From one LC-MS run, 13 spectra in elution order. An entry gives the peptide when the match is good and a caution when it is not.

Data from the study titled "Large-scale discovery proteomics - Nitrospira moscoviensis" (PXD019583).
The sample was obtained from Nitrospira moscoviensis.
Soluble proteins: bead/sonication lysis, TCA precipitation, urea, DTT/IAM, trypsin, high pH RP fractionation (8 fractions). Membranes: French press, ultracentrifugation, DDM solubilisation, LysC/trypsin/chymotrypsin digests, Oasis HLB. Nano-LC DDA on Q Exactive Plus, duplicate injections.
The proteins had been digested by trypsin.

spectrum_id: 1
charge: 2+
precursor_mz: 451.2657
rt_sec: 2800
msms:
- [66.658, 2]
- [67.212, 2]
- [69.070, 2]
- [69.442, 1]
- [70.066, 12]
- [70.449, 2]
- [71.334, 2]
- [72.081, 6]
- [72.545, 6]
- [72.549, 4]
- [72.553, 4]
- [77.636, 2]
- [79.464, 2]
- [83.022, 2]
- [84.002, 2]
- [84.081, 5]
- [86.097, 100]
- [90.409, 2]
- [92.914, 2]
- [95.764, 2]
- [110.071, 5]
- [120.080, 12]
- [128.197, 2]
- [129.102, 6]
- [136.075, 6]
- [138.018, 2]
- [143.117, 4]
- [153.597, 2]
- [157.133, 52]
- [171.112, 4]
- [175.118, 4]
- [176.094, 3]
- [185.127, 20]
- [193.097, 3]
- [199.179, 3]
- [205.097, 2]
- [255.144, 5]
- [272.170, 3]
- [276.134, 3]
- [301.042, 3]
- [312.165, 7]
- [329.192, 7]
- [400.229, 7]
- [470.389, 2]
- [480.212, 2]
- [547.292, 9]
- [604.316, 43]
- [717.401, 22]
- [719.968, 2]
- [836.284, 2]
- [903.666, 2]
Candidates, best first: {"ALIGFAGPR": "99%"}
Backbone bonds with an ion: 7 of 8
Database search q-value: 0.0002
Fragment ions: imm(L/I) at 86.097 | a2 at 157.133 | y6 at 604.316 | y7 at 717.401 | b2 at 185.127 | imm(F) at 120.080 | imm(P) at 70.066 | y5 at 547.292 | y3-NH3 at 312.165 | y4 at 400.229 | y3 at 329.192 | y2-NH3 at 255.144 | int(IG) at 171.112 | y1 at 175.118 | int(IG-CO) at 143.117 | y2 at 272.170 | int(GFA) at 276.134 | int(GF) at 205.097

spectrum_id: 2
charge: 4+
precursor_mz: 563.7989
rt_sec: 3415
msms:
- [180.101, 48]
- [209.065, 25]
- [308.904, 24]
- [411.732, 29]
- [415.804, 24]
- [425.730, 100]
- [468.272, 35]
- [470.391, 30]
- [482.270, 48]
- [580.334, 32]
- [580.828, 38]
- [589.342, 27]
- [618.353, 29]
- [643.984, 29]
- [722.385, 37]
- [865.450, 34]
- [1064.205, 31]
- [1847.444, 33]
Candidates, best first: {"SRELVHQLLTFSQQSDHVK": "60%", "other": "40%"}
Fragment ions: b7++ at 425.730 | b8++ at 482.270 | b10-NH3++ at 580.828 | b6 at 722.385 | b10-H2O++ at 580.334 | b10++ at 589.342

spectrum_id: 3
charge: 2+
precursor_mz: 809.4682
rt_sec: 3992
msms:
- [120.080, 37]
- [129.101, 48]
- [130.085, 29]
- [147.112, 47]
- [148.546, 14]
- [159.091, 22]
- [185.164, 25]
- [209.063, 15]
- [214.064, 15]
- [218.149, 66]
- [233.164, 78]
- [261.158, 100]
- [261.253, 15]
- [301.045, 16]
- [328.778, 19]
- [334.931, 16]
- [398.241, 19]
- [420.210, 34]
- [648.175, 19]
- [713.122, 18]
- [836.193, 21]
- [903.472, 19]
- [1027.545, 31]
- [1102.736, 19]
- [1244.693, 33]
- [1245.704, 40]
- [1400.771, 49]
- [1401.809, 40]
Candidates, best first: {"FLLPYRPVVISDAK": "90%"}
Backbone bonds with an ion: 5 of 13
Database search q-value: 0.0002
Fragment ions: b2 at 261.158 | a2 at 233.164 | y2 at 218.149 | y1-H2O at 129.101 | y1 at 147.112 | y11 isotope at 1245.704 | imm(F) at 120.080 | y4 at 420.210 | y11 at 1244.693 | y1-NH3 at 130.085

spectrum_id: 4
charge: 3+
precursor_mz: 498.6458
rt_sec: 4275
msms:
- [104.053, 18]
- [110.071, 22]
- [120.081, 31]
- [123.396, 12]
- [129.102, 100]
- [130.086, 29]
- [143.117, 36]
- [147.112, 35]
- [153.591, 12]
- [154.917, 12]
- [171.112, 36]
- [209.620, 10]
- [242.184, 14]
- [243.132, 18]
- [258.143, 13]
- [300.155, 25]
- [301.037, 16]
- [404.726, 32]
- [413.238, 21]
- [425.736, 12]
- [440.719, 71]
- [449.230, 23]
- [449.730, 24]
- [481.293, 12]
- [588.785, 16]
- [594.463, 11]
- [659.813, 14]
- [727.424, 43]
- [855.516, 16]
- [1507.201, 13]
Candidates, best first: {"LGLELLKPELIQK": "90%"}
Backbone bonds with an ion: 3 of 12
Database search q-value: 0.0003
Fragment ions: y1-H2O at 129.102 | b2 at 171.112 | a2 at 143.117 | y1 at 147.112 | y1-NH3 at 130.086 | int(GLE) at 300.155 | b4 at 413.238 | y2-NH3 at 258.143

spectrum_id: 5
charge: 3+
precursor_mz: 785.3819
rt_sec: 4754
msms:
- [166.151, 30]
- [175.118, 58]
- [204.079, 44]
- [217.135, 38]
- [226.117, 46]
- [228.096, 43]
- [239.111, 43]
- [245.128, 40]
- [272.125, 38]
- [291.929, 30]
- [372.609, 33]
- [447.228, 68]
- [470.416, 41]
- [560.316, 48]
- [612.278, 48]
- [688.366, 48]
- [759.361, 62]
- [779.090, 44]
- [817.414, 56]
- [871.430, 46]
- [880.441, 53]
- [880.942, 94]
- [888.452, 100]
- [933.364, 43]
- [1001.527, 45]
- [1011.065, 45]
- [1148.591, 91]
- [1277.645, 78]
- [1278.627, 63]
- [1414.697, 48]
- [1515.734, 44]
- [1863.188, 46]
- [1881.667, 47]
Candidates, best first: {"TGSTTFPFTHEFIAEQLGSQR": "99%"}
Backbone bonds with an ion: 12 of 20
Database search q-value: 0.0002
Fragment ions: y8 at 888.452 | y15++ isotope at 880.942 | y10 at 1148.591 | y11 at 1277.645 | y4 at 447.228 | y1 at 175.118 | y7 at 817.414 | y15++ at 880.441 | y5 at 560.316 | int(PFTHE) at 612.278 | y6 at 688.366 | y12 at 1414.697 | y8-NH3 at 871.430 | y9 at 1001.527 | y13 at 1515.734 | b3-H2O at 228.096 | int(TH) at 239.111 | int(FP) at 245.128

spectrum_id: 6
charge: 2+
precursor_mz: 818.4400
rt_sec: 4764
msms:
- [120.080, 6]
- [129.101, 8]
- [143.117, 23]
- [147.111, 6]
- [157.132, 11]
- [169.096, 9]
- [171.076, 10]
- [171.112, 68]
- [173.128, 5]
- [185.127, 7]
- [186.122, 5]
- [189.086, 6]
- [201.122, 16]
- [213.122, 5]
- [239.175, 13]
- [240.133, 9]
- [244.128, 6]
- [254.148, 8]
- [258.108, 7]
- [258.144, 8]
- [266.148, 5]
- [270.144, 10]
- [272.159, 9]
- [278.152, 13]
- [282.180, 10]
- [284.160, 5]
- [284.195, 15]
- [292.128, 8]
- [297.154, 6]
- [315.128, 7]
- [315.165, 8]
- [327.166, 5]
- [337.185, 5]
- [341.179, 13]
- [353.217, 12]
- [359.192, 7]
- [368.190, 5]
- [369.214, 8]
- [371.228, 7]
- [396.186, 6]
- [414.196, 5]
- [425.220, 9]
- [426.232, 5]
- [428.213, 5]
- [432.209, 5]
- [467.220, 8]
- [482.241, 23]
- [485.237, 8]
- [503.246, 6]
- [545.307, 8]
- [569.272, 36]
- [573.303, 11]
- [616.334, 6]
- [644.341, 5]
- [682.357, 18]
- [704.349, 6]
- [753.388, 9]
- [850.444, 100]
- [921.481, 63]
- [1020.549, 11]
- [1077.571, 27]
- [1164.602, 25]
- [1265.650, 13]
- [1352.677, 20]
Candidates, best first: {"VAISTSGVAPALSGFMK": "99%"}
Backbone bonds with an ion: 15 of 16
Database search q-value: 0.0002
Fragment ions: y8 at 850.444 | b2 at 171.112 | y9 at 921.481 | y5 at 569.272 | y11 at 1077.571 | y12 at 1164.602 | a2 at 143.117 | y4 at 482.241 | y14 at 1352.677 | y6 at 682.357 | int(IS) at 201.122 | b3 at 284.195 | y2 at 278.152 | y13 at 1265.650 | b4-H2O at 353.217 | int(PALSGF) at 573.303 | y10 at 1020.549 | int(AI-CO) at 157.132 | int(PAL) at 282.180 | int(ST-H2O) at 171.076 | int(AP) at 169.096 | int(AIS) at 272.159 | int(APA) at 240.133 | y7 at 753.388 | y3 at 425.220 | int(PALS) at 369.214 | int(LSG) at 258.144 | y1-H2O at 129.101 | int(SGVA) at 315.165 | int(AIS-H2O) at 254.148 | int(SGF) at 292.128 | int(AI) at 185.127 | b4 at 371.228 | int(SGV) at 244.128 | int(ST) at 189.086 | y1 at 147.111 | imm(F) at 120.080 | int(PALSG) at 426.232 | int(IS-CO) at 173.128

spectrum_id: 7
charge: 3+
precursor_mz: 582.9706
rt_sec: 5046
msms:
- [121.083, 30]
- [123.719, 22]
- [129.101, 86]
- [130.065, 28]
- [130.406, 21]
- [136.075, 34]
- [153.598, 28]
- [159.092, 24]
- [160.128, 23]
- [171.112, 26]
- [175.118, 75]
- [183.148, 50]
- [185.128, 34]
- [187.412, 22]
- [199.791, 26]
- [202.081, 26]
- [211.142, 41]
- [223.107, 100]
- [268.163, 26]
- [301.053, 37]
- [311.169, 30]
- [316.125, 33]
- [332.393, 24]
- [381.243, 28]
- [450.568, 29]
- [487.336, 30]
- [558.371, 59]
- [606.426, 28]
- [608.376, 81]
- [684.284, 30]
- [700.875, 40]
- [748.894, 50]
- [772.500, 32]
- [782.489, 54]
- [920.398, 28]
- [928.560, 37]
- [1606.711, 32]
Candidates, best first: {"SYPPGMWDAALAALKR": "90%"}
Backbone bonds with an ion: 5 of 15
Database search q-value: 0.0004
Fragment ions: a2 at 223.107 | y1 at 175.118 | y5 at 558.371 | y14++ at 748.894 | y9 at 928.560 | imm(Y) at 136.075 | y4 at 487.336 | int(PPGMWD) at 684.284 | imm(W) at 159.092

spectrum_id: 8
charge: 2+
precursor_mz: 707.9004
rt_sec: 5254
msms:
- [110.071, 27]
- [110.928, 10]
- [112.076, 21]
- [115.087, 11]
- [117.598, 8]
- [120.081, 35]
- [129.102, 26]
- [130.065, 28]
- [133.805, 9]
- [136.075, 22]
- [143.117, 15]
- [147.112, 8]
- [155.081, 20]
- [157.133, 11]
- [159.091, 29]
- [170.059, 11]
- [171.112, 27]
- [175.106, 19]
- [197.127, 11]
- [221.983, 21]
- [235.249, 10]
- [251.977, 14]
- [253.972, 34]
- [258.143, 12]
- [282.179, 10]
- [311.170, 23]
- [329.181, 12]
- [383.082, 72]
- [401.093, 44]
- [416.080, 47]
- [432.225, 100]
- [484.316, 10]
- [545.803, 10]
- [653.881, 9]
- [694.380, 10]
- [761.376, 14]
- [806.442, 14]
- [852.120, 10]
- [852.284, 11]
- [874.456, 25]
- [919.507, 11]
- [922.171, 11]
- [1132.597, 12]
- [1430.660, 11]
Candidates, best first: {"IGLSAVLDLTPGMK": "90%"}
Backbone bonds with an ion: 4 of 13
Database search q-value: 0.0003
Fragment ions: y4 at 432.225 | b2 at 171.112 | y1-H2O at 129.102 | a2 at 143.117 | y7 at 761.376 | int(GLS) at 258.143 | int(GLSA) at 329.181 | y1 at 147.112

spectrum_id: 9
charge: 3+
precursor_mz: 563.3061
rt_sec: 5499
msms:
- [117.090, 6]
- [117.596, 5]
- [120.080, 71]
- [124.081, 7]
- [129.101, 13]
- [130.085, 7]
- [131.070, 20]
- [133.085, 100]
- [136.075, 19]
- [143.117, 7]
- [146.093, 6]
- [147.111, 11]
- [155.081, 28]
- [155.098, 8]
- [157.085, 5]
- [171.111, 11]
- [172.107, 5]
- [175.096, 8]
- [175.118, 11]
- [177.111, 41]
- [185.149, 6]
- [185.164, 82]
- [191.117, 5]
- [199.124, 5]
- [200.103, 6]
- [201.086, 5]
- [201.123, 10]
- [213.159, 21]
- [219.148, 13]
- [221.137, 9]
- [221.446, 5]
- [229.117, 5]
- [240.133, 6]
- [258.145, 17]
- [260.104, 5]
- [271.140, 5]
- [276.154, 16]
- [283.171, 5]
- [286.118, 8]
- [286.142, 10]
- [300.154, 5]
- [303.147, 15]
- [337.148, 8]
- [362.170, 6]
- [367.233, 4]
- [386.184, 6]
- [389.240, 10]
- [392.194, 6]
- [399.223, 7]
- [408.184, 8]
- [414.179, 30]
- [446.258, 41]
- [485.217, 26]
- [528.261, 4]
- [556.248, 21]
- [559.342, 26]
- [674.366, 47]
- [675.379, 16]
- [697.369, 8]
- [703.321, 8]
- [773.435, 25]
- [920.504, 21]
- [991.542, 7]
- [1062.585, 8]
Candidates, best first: {"VLPGMQAAFVDIGLEK": "99%"}
Backbone bonds with an ion: 12 of 15
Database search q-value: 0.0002
Fragment ions: a2 at 185.164 | imm(F) at 120.080 | y6 at 674.366 | y4 at 446.258 | int(PGMQ) at 414.179 | int(PG) at 155.081 | y5 at 559.342 | int(PGMQA) at 485.217 | y7 at 773.435 | y8 at 920.504 | b2 at 213.159 | int(PGMQAA) at 556.248 | y2-H2O at 258.145 | y2 at 276.154 | y1-H2O at 129.101 | int(IG) at 171.111 | y1 at 147.111 | int(DI-CO) at 201.123 | y3 at 389.240 | int(PGM) at 286.118 | b7 at 697.369 | y10 at 1062.585 | y9 at 991.542 | int(IG-CO) at 143.117 | int(DIGL) at 399.223 | y1-NH3 at 130.085 | int(QA) at 200.103 | int(FVD) at 362.170 | int(GLE) at 300.154 | int(QA-CO) at 172.107 | int(QAA) at 271.140 | int(MQ) at 260.104 | int(DI) at 229.117 | b4 at 367.233

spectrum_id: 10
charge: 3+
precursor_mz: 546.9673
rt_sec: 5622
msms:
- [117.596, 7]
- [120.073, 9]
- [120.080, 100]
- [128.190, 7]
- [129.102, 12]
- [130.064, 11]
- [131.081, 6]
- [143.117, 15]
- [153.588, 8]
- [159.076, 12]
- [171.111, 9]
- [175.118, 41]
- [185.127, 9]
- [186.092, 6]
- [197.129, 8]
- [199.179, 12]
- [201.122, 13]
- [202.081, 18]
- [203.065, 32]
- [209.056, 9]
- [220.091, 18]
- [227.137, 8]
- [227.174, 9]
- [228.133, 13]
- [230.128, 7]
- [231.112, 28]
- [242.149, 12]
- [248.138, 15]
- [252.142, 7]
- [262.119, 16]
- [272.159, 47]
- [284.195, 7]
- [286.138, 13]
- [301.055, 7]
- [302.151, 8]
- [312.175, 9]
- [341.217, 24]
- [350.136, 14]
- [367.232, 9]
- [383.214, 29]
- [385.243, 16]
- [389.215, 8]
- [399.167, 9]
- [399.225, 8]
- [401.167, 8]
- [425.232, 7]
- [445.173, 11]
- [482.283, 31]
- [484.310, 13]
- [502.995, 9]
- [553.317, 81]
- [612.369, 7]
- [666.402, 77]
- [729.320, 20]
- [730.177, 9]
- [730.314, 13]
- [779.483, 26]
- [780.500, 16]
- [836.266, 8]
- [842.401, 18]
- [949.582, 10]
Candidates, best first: {"QFADLDGLILAVAHR": "99%"}
Backbone bonds with an ion: 8 of 14
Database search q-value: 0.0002
Fragment ions: imm(F) at 120.080 | y5 at 553.317 | y6 at 666.402 | y1 at 175.118 | y4 at 482.283 | y3 at 383.214 | y7 at 779.483 | b7-H2O at 729.320 | b8-H2O at 842.401 | a2 at 248.138 | int(GL-CO) at 143.117 | int(LDG) at 286.138 | int(LI-CO) at 199.179 | int(AVA) at 242.149 | b4-NH3 at 445.173 | y9 at 949.582 | y2 at 312.175 | int(LA) at 185.127 | int(LI) at 227.174 | int(GL) at 171.111 | int(LDGL) at 399.225 | int(DLDG) at 401.167 | int(GLI) at 284.195
Likely co-fragmented peptide: TGILVQIFNS (2+), giving b2 at 159.076 | y2 at 220.091 | b3 at 272.159 | b4 at 385.243 | b5 at 484.310 | b6 at 612.369

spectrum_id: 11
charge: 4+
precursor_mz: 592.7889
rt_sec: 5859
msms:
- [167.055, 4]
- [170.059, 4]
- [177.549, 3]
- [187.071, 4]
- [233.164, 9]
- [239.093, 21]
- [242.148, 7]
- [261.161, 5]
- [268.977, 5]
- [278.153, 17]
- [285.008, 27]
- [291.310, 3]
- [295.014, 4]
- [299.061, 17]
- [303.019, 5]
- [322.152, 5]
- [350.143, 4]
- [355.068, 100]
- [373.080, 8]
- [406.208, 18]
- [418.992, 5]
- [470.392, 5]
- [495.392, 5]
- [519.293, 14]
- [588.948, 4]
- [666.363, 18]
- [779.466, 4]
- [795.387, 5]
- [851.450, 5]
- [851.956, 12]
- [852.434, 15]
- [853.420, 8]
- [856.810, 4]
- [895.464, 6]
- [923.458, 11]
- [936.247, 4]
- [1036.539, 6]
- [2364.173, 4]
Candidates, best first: {"ADYWMPLRPESDGALFLGAMK": "90%"}
Backbone bonds with an ion: 6 of 20
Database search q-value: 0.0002
Fragment ions: y4 at 406.208 | y6 at 666.363 | y2 at 278.153 | y5 at 519.293 | y16++ at 851.450 | b2 at 187.071

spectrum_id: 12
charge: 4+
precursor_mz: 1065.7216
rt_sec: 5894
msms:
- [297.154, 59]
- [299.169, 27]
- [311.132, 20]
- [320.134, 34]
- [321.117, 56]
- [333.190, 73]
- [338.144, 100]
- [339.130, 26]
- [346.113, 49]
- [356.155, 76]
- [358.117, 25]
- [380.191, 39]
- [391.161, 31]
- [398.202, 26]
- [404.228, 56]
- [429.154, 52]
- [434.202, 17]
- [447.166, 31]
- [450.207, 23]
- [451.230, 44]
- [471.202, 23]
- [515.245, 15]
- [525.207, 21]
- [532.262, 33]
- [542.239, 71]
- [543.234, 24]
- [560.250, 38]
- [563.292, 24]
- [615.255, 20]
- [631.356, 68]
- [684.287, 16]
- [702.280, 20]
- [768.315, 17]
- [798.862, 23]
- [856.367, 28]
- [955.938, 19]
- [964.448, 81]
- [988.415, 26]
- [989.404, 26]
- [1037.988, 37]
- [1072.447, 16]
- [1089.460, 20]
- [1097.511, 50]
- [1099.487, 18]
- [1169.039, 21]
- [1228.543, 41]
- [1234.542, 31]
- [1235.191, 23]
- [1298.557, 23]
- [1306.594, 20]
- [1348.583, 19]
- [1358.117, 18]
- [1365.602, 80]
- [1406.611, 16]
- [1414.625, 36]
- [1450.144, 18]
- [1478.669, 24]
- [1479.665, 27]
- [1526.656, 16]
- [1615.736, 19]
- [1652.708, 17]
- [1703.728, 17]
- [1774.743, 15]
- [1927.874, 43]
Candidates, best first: {"ANC(+57.02)TLPGAATGC(+57.02)STANTFENFFPTNHIHMGYMDVQAWK": "90%"}
Backbone bonds with an ion: 14 of 37
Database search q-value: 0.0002
Fragment ions: y16++ at 964.448 | y11 at 1365.602 | y2 at 333.190 | b5-H2O at 542.239 | y5 at 631.356 | int(PGAA) at 297.154 | y3 at 404.228 | b4-H2O at 429.154 | y9 at 1097.511 | b3 at 346.113 | y16 at 1927.874 | y10 at 1228.543 | b5 at 560.250 | y17++ at 1037.988 | b4 at 447.166 | int(FEN) at 391.161 | y12 isotope at 1479.665 | int(VQA) at 299.169 | int(PGAAT) at 398.202 | int(PTNHI) at 563.292 | y12 at 1478.669 | int(PTNH) at 450.207 | y21++ at 1306.594 | y13 at 1615.736 | y11-NH3 at 1348.583 | y16-NH3++ at 955.938 | int(ANTF) at 434.202

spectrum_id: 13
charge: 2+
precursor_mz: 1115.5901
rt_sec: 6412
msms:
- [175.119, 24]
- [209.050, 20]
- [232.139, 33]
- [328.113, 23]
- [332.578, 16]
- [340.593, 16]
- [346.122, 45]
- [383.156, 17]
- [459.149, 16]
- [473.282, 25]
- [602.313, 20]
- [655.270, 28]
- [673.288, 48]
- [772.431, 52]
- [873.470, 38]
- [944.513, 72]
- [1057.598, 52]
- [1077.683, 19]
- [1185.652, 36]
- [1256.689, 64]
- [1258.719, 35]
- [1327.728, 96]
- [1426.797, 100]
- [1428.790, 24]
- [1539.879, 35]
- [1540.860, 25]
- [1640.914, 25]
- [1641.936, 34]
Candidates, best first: {"EDTMLTIVAAQLATGIEQLGR": "99%"}
Backbone bonds with an ion: 14 of 20
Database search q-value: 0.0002
Fragment ions: y14 at 1426.797 | y13 at 1327.728 | y9 at 944.513 | y12 at 1256.689 | y7 at 772.431 | y10 at 1057.598 | b6-H2O at 673.288 | b3 at 346.122 | y8 at 873.470 | y11 at 1185.652 | y15 at 1539.879 | y2 at 232.139 | y4 at 473.282 | y16 at 1640.914 | y1 at 175.119 | b3-H2O at 328.113 | b4-H2O at 459.149